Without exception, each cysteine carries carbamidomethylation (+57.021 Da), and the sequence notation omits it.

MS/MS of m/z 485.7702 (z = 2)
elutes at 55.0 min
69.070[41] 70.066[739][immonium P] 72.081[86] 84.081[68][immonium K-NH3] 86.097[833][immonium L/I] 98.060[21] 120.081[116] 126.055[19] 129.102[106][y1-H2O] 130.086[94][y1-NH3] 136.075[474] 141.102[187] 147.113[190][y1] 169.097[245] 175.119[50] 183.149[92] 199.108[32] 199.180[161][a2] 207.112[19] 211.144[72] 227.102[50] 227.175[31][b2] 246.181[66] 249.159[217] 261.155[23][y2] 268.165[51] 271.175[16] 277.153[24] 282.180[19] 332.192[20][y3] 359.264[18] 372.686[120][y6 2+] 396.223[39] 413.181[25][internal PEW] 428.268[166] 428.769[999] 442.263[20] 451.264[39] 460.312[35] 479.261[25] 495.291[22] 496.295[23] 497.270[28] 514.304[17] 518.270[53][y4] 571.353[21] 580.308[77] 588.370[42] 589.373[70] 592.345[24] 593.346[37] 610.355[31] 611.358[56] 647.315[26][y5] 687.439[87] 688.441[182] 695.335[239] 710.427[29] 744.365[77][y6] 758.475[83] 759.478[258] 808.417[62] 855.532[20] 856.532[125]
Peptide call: LLPEWANK
Confidence: secure, 99%
Monoisotopic mass: 969.5284 Da
Error: -2.6 ppm
Backbone bonds with an ion: 6 of 7
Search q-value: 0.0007
Measured neutral mass: 969.526 Da
Probably co-isolated: IPAVQTLVK (2+), giving b2 211.14, y2 246.18, b3 282.18, y3 359.26, y4 460.31, y5 588.37, b6 610.36, y6 687.44, y7 758.48, y8 855.53

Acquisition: The sample was sourced from Segatella baroniae B14. Sample details: strain: B14; material: cells; medium: M2-B. Protease used: trypsin. Acquisition: HCD on Q Exactive HF.